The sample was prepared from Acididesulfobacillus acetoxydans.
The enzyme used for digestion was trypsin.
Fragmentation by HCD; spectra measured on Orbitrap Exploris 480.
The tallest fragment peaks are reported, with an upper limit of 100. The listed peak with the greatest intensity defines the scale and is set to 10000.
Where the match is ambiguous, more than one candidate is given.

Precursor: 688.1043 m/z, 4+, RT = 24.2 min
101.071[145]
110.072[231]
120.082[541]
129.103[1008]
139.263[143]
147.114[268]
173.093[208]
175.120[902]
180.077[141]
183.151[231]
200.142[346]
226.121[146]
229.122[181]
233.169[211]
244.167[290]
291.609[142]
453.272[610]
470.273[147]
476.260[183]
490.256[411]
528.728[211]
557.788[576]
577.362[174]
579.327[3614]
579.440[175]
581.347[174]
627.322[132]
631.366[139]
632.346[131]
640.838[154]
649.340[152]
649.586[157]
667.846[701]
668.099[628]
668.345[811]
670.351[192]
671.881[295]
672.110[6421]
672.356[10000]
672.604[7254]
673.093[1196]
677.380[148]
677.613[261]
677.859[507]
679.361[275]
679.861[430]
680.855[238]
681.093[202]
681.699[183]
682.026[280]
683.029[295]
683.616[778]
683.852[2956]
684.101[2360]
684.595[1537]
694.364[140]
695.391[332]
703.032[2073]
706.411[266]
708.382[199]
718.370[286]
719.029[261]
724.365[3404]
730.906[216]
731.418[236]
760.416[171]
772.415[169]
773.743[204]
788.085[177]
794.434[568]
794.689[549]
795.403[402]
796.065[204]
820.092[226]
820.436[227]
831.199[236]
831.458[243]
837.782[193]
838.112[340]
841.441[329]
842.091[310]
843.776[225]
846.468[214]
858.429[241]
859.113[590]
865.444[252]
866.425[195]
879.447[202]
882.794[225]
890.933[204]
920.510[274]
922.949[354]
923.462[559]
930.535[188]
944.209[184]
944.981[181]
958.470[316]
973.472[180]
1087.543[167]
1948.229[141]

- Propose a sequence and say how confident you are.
  PIRPDERDYM[Oxidation]AQINEAKEFVRR
Confidence in the match: 0.99

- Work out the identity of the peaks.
  101.071 [Imm-Q] | 120.082 [Imm-F] | 175.120 [y1] | 183.151 [a2] | 453.272 [y7(2+)] | 490.256 [b8(2+)] | 577.362 [y4] | 579.327 [b5] | 631.366 [y10(2+)] | 672.110 [precursor-64(4+)] | 672.356 [precursor-64(4+) iso1] | 672.604 [precursor-64(4+) iso2] | 683.616 [precursor-18(4+)] | 683.852 [precursor-17(4+)] | 684.101 [precursor-17(4+) iso1] | 695.391 [y11(2+)] | 706.411 [y5] | 708.382 [b6] | 724.365 [y17(3+)] | 730.906 [y12(2+)] | 795.403 [y13-18(2+)] | 846.468 [b7-18] | 858.429 [b14(2+)] | 859.113 [b21(3+)] | 922.949 [b15(2+)] | 958.470 [b16(2+)]

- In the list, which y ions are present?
  y1, y4, y5, y7, y10, y11, y12 and y17.

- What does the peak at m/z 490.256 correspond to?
  The peak at m/z 490.256 comes from b8(2+), that is, the first 8 residues (PIRPDERD), charge 2+.

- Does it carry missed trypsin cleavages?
  3 skipped, after R7, K17 and R21.